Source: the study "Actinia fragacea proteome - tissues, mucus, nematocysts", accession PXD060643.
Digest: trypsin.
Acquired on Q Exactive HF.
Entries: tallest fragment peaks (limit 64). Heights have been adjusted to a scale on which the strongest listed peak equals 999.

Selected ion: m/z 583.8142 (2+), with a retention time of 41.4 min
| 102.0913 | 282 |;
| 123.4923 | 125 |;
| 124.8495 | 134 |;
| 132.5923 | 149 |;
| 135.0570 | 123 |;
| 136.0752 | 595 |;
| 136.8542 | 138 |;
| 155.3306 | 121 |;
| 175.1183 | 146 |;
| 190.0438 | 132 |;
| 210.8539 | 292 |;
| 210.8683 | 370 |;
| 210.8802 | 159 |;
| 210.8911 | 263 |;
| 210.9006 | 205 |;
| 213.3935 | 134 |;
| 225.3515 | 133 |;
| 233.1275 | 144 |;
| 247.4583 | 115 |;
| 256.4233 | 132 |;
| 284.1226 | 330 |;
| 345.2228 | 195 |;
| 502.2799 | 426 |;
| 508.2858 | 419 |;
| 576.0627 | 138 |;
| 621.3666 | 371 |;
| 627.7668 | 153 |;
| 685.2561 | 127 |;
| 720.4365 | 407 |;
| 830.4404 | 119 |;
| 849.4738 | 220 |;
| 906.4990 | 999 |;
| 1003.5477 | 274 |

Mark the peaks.
175.12: y1, 345.22: y3, 508.29: y4, 621.37: y5, 720.44: y6, 849.47: y7, 906.50: y8, 1003.55: y9, 502.28: y9^2+, 233.13: a2, 284.12: internal-PGE, 136.08: immonium Y

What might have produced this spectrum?
YPGEVLYVAR
Conf.: very high

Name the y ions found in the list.
y1, y3, y4, y5, y6, y7, y8 and y9.

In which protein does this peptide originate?
Natterin-4-like (LOC116306141, A0A6P8IY19, Actinia tenebrosa), residues 48 to 57.

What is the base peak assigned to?
The peak at m/z 906.4990 is y8: the last 8 residues (GEVLYVAR), charge 1+.